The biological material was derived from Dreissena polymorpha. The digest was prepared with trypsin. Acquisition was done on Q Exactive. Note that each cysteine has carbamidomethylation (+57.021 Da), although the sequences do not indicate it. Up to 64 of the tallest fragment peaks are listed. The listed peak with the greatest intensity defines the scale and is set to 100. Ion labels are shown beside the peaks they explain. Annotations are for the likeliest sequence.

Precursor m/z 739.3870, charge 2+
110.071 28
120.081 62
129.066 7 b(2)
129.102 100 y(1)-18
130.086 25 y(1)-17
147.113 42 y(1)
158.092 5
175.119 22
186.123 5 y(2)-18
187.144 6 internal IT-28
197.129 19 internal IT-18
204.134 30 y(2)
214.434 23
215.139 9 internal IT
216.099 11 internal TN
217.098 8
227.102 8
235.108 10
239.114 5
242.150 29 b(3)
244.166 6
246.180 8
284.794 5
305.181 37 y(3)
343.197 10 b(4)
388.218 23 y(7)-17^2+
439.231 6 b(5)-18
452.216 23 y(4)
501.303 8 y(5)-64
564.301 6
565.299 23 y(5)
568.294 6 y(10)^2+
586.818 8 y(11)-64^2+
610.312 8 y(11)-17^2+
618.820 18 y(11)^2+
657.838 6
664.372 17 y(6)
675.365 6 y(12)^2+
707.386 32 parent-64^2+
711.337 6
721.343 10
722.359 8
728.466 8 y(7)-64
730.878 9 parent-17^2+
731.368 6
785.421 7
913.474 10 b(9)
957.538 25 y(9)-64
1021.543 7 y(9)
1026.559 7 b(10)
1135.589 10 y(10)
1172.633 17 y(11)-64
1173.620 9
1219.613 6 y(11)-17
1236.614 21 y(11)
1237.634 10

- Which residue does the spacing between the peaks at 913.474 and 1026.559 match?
  Difference 113.085, in line with leucine or isoleucine (L/I) (residue mass 113.084).

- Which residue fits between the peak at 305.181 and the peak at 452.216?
  With a residue mass of 147.035, methionine (M) with oxidation matches the gap of 147.035.

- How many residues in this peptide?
  Length: 14 residues.

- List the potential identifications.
  GAITNNDKVIM[+15.9949]TGK
How sure: 99%
Could also be: -

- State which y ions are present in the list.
  y1, y2, y3, y4, y5, y6, y9, y10, y11 and y12.

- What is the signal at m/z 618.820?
  The ion y(11)^2+ gives the peak at m/z 618.820; it corresponds to the last 11 residues (TNNDKVIMTGK), charge 2+.